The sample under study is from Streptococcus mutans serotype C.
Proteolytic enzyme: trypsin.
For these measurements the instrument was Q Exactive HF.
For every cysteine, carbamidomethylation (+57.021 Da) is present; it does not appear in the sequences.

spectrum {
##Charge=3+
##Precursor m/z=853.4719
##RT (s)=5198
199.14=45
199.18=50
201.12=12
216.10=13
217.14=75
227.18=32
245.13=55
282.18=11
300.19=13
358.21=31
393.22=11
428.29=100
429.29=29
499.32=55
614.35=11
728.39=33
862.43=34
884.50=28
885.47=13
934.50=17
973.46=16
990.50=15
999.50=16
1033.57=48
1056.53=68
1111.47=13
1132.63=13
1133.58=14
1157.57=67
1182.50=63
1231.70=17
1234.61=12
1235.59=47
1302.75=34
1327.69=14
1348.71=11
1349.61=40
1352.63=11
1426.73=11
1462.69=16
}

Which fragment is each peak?
428.29 = y4+; 499.32 = y5+; 614.35 = y6+; 728.39 = y7+; 884.50 = y9+; 999.50 = y10+; 1056.53 = y11+; 1157.57 = y12+; 1327.69 = y14+; 1426.73 = y15+; 199.14 = b2+; 300.19 = b3+; 1033.57 = b10+; 1132.63 = b11+; 1231.70 = b12+; 1302.75 = b13+; 282.18 = b3-H2O+; 201.12 = internal-VT; 216.10 = internal-TN; 393.22 = internal-GHVV

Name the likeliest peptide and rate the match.
- VVTNLQALGHVVAVTGDGVNDAPALK - 99%